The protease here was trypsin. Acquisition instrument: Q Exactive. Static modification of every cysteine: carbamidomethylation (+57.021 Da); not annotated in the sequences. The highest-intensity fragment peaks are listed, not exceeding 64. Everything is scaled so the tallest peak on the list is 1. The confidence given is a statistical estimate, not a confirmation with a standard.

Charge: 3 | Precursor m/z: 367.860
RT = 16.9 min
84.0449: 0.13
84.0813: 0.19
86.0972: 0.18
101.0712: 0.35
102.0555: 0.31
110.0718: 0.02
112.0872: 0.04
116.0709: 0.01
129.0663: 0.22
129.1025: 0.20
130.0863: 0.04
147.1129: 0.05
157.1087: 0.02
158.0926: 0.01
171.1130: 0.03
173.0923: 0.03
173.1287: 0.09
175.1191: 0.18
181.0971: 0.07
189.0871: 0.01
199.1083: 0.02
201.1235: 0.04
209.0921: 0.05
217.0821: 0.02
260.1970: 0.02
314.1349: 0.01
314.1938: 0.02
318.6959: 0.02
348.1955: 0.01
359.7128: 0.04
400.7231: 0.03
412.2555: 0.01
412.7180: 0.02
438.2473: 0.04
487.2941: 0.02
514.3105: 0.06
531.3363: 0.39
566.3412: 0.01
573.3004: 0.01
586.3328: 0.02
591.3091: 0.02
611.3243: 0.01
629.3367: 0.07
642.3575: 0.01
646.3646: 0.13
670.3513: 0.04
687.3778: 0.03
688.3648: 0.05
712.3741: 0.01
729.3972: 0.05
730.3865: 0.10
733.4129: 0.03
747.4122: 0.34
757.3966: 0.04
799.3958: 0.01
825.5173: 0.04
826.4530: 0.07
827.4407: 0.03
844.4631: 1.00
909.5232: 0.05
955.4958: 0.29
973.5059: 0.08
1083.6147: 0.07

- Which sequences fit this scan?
  GAEPTDTVRR 99%

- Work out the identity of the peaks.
  - 84.04: imm. E-H2O
- 101.07: a2
- 102.06: imm. E
- 112.09: imm. R-NH3
- 129.07: b2
- 157.11: y1-H2O
- 158.09: y1-NH3
- 171.11: internal PT-CO
- 173.13: internal TV-CO
- 175.12: y1
- 181.10: internal PT-H2O
- 189.09: internal TD-CO
- 199.11: internal PT
- 201.12: internal TV
- 217.08: internal TD
- 314.13: internal PTD
- 314.19: y2-NH3
- 514.31: y4-NH3
- 531.34: y4
- 629.34: y5-NH3
- 646.36: y5
- 670.35: internal PTDTVR
- 729.40: y6-H2O
- 730.39: y6-NH3
- 747.41: y6
- 826.45: y7-H2O
- 827.44: y7-NH3
- 844.46: y7
- 955.50: y8-H2O
- 973.51: y8

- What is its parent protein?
  Small ribosomal subunit protein bS16 (rpsP, A0A0B7GYM5, Treponema phagedenis), residues 72 to 81.

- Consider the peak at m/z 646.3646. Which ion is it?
  At m/z 646.3646 the ion is y5, which denotes the last 5 residues (DTVRR), charge 1+.

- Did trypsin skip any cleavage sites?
  1 missed, following R9.